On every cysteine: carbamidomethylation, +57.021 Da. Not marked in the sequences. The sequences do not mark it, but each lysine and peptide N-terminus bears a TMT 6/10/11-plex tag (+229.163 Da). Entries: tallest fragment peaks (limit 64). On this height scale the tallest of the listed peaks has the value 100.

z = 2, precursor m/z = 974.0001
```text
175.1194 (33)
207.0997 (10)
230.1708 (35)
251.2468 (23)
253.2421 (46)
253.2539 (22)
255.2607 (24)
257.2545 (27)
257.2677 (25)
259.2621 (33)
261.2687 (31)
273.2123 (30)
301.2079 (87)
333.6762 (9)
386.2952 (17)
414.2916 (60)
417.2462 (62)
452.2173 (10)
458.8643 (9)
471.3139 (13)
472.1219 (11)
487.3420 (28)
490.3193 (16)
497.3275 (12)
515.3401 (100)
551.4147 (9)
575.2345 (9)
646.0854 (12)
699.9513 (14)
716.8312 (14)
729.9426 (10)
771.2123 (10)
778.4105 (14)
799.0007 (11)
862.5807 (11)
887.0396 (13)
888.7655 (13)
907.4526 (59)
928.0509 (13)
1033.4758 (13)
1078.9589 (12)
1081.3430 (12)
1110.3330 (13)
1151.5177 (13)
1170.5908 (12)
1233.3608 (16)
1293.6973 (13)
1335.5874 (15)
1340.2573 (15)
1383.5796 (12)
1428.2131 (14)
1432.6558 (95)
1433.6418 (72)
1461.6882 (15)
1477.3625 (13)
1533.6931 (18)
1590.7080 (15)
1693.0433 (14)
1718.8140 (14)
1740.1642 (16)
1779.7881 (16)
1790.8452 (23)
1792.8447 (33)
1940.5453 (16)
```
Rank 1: ALTPPSEDEFVDLER (99%)
Mods: only the fixed ones; Calculated mass: 1945.9836 Da; Precursor mass error: +1.1 ppm; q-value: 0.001; Protein: Cation-transporting ATPase 13A1 (MGAL_10B054608, A0A8B6DXY6); Organism: Mytilus galloprovincialis; Measured neutral mass: 1945.986 Da; Order taken from the database: P4-S6, E7-D8, F10-D12, L13-E14
Fragment assignments: 175.1194 = y1 +R; 417.2462 = y3 +LE; 778.4105 = y6 +FVD; 907.4526 = y7 +E; 1151.5177 = y9 +ED; 1432.6558 = y12 +PPS; 716.8312 = y12^2; 1533.6931 = y13 +T; 301.2079 = b1 +A; 414.2916 = b2 +L; 515.3401 = b3 +T; 497.3275 = b3-H2O; 273.2123 = a1; 386.2952 = a2; 487.3420 = a3; 230.1708 = whole tag

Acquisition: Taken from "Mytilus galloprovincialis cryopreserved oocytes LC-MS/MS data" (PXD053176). Species sampled: Mytilus galloprovincialis. Experimental condition: material: oocytes; multiplexed conditions: seawater control, DMSO 1.5 M, ethylene glycol 1.5 M, each cryoprotectant with flash freezing or monitored slow freezing; fraction: 1. The digestion used trypsin. The instrument used was LTQ Orbitrap Elite.